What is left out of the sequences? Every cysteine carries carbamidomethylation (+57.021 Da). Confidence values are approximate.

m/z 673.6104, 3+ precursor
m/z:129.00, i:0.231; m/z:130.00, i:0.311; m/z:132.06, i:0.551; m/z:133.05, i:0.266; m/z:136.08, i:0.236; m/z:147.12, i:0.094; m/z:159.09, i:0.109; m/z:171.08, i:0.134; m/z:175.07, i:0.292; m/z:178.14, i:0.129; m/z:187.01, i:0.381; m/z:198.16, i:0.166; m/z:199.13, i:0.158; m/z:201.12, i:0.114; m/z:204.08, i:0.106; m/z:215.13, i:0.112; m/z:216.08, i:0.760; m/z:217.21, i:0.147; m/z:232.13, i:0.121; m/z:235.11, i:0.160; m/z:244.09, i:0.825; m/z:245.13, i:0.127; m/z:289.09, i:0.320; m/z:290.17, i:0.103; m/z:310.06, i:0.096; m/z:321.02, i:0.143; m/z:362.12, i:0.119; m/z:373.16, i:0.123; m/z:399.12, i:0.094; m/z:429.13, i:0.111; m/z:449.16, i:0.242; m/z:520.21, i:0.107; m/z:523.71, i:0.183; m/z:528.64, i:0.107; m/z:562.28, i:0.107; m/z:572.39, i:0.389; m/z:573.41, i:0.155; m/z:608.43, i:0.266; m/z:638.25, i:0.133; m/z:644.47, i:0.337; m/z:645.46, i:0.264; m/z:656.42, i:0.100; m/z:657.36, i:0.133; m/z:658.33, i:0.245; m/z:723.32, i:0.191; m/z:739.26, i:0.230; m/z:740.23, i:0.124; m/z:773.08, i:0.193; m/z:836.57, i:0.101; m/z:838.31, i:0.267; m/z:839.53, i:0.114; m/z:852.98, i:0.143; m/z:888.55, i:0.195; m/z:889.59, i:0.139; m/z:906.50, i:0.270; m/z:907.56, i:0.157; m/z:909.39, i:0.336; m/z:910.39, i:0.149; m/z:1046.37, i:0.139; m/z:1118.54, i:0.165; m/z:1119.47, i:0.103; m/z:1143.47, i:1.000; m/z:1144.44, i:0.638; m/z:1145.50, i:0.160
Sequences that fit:
#1 GWACCQLPHAVCCEDR (0.99)
Mods: only the fixed ones | Formula: C81H123N27O26S4 | Theoretical neutral mass: 2017.8015 Da | Precursor error: +3.9 ppm | Share of listed intensity explained: 43% | Cleavages seen: 10 of 15 | Measured neutral mass: 2017.809 Da | Residues the ladder does not order: G1-W2, C5-L7, C12-E14
Peak assignments: 1143.47 [y9] | 244.09 [b2] | 216.08 [a2] | 1144.44 [y9 isotope] | 572.39 [y9++] | 909.39 [y7] | 175.07 [y1] | 838.31 [y6] | 739.26 [y5] | 888.55 [y14++] | 773.08 [y12++] | 523.71 [y8++] | 910.39 [y7 isotope] | 852.98 [y13++] | 1046.37 [y8] | 740.23 [y5 isotope] | 159.09 [imm(W)] | 290.17 [y2]

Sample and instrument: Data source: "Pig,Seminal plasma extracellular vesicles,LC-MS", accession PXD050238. Sample origin: Sus scrofa domesticus. Conditions of this sample: strain: Yorkshire; material: seminal plasma extracellular vesicles; extract: ultracentrifugation-isolated vesicles, urea lysis, FASP trypsin digest. Cleavage enzyme: trypsin. Fragmentation: HCD; instrument: Orbitrap Fusion. Low-resolution MS/MS; allow 0.5 m/z on fragment masses.